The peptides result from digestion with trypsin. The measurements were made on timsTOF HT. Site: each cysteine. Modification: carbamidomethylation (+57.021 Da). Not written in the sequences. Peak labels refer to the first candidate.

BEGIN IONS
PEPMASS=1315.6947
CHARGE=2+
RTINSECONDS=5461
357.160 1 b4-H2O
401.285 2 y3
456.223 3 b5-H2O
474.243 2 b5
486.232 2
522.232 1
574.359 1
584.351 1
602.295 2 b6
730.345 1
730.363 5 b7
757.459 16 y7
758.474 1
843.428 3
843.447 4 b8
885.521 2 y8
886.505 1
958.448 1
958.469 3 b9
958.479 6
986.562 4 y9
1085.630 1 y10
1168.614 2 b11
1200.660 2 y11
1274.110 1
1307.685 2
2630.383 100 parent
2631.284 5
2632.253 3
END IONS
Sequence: AMATVQQLDPIYVDVTQPSTALLR
Confidence: 0.99
Competing matches: n/a
Modified residues: none
Theoretical neutral mass: 2629.3785 Da
Intensity explained: 83%
Bond coverage: 12 of 23
Neutral mass: 2629.375 Da
Termini: one end was not made by the enzyme
Order not shown by the fragments: A1-V5, P10-I11, Y12-V13, P18-A21, L22-R24